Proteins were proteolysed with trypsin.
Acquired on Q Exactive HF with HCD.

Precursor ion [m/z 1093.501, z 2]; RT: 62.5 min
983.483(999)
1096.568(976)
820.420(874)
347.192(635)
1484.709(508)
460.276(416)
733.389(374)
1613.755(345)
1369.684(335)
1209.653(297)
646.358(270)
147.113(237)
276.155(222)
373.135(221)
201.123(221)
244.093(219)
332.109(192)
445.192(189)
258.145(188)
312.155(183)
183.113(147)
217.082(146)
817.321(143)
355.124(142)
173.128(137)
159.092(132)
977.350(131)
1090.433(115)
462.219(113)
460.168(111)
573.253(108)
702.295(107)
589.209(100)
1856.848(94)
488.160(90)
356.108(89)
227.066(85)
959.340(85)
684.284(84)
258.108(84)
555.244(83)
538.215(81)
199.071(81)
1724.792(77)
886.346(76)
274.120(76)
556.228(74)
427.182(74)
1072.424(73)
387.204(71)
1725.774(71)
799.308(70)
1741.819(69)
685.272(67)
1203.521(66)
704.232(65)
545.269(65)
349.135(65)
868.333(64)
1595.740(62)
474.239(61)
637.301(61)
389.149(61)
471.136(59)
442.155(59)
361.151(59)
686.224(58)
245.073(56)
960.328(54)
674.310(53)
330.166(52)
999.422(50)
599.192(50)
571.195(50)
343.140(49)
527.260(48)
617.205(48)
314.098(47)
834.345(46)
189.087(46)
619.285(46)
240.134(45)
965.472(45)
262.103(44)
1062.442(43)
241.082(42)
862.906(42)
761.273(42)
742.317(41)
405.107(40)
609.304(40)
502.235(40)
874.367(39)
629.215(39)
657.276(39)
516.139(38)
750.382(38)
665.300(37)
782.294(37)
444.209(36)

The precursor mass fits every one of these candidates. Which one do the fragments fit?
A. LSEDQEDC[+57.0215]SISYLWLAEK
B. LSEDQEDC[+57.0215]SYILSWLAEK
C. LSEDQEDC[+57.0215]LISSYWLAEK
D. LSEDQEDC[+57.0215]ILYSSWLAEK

It is D, LSEDQEDC[+57.0215]ILYSSWLAEK. The matched b and y ions number 18 for A, 19 for B, 22 for C and 24 for D.

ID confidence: 0.99
Explained peaks: 147.113 y(1) | 276.155 y(2) | 347.192 y(3) | 460.276 y(4) | 646.358 y(5) | 733.389 y(6) | 820.420 y(7) | 983.483 y(8) | 1096.568 y(9) | 1209.653 y(10) | 1369.684 y(11) | 1484.709 y(12) | 1613.755 y(13) | 1741.819 y(14) | 1856.848 y(15) | 201.123 b(2) | 330.166 b(3) | 445.192 b(4) | 573.253 b(5) | 702.295 b(6) | 817.321 b(7) | 977.350 b(8) | 1090.433 b(9) | 1203.521 b(10) | 258.145 y(2)-H2O | 965.472 y(8)-H2O | 1595.740 y(13)-H2O | 1724.792 y(14)-NH3 | 183.113 b(2)-H2O | 312.155 b(3)-H2O | 427.182 b(4)-H2O | 555.244 b(5)-H2O | 556.228 b(5)-NH3 | 684.284 b(6)-H2O | 685.272 b(6)-NH3 | 799.308 b(7)-H2O | 959.340 b(8)-H2O | 960.328 b(8)-NH3 | 1072.424 b(9)-H2O | 173.128 a(2) | 1062.442 a(9) | 189.087 int. SE-CO | 199.071 int. SE-H2O | 217.082 int. SE | 244.093 int. DQ | 258.108 int. QE | 274.120 int. C[+57.0215]I | 314.098 int. SED-H2O | 332.109 int. SED | 343.140 int. SSW-H2O | 355.124 int. EDQ-H2O | 361.151 int. SSW | 373.135 int. EDQ | 387.204 int. C[+57.0215]IL | 389.149 int. DC[+57.0215]I | 405.107 int. EDC[+57.0215] | 460.168 int. SEDQ | 488.160 int. DQED | 502.235 int. DC[+57.0215]IL | 159.092 imm. W